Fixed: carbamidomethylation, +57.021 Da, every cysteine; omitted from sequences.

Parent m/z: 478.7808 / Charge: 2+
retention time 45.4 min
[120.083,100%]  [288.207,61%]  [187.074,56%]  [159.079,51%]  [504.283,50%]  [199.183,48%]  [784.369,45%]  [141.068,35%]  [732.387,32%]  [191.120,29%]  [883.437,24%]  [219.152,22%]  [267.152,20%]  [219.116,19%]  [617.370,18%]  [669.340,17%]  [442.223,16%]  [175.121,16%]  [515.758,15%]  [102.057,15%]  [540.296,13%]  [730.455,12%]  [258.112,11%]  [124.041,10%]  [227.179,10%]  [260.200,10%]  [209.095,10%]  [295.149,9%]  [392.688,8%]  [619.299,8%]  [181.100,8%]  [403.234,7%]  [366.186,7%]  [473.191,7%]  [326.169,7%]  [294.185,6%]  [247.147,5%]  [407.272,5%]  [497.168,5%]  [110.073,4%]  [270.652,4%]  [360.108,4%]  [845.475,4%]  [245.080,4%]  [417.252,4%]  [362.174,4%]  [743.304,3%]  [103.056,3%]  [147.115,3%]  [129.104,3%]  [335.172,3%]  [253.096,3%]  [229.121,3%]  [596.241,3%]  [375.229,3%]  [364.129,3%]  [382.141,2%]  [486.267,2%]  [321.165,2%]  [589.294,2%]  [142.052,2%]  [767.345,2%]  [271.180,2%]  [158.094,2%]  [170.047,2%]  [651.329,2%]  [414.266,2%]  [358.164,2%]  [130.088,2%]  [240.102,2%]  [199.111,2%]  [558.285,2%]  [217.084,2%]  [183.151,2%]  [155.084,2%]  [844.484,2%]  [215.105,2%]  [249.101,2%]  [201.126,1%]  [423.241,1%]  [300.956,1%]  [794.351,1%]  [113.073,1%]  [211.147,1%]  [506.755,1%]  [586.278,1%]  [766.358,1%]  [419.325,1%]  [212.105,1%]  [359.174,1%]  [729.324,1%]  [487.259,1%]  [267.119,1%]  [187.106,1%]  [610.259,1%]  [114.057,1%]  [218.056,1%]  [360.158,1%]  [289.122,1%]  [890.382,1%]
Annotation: 175.121 [y1] | 288.207 [y2] | 417.252 [y3] | 504.283 [y4] | 617.370 [y5] | 730.455 [y6] | 158.094 [y1-17] | 271.180 [y2-17] | 487.259 [y4-17] | 209.095 [b2-18] | 102.057 [a1] | 199.111 [a2]
Best hit: EPLISELR
Probability correct: 99%
Formula: C42H73N11O14 | Share of listed intensity explained: 20% | Bonds covered: 6 of 7 | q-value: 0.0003 | Source protein: Aldehyde-alcohol dehydrogenase (adhE, A0AAW9JXB7) | Measured neutral mass: 955.547 Da | Stretches of unproven order: E1-P2
Likely interfering peptide: GEAFFVDEHDLR/3 at m/z 478.90, with 187.074 [b2] | 258.112 [b3] | 403.234 [y3] | 540.296 [y4] | 669.340 [y5] | 784.369 [y6] | 883.437 [y7]

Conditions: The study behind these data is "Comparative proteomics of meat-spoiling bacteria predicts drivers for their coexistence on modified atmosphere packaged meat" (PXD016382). The sample: material: bacterial cells; medium: meat simulation medium; time: exponential growth phase. Enzyme: trypsin. Data were collected with HCD fragmentation on Q Exactive HF-X.